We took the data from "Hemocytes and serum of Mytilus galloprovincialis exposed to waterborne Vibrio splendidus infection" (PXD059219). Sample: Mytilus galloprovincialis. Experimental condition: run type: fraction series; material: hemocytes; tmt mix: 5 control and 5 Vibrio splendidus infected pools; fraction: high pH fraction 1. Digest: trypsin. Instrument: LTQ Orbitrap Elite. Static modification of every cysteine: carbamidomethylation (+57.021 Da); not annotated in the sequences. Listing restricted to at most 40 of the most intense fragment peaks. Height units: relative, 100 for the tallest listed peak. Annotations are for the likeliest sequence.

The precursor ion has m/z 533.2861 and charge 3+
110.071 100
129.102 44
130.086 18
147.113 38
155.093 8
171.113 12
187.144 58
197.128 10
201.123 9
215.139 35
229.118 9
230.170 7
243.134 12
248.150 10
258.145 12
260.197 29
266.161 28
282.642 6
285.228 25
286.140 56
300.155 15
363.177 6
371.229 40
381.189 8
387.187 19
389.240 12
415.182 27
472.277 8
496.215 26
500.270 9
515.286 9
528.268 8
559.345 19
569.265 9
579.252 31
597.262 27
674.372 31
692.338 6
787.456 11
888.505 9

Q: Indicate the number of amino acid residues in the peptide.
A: Residue count: 14.

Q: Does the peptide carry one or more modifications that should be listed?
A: No reportable modification.

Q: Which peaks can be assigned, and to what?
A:
- imm H, 110.071
- y1-H2O+, 129.102
- y1-NH3+, 130.086
- y1+, 147.113
- int. GI, 171.113
- int. TI-CO, 187.144
- int. TI-H2O, 197.128
- int. LD-CO, 201.123
- int. TI, 215.139
- int. LD, 229.118
- int. IE, 243.134
- b2-H2O+, 248.150
- y2+, 260.197
- b2+, 266.161
- int. LDG, 286.140
- int. GIE, 300.155
- b3-H2O+, 363.177
- y3-H2O+, 371.229
- b3+, 381.189
- int. TLDG, 387.187
- y3+, 389.240
- int. DGIE, 415.182
- b4+, 496.215
- y5+, 559.345
- a5+, 569.265
- b5-H2O+, 579.252
- b5+, 597.262
- y6+, 674.372
- b6-H2O+, 692.338
- y7+, 787.456
- y8+, 888.505

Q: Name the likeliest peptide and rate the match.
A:
* HKDDTITLDGIEIK 99%

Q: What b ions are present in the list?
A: b2, b3, b4 and b5.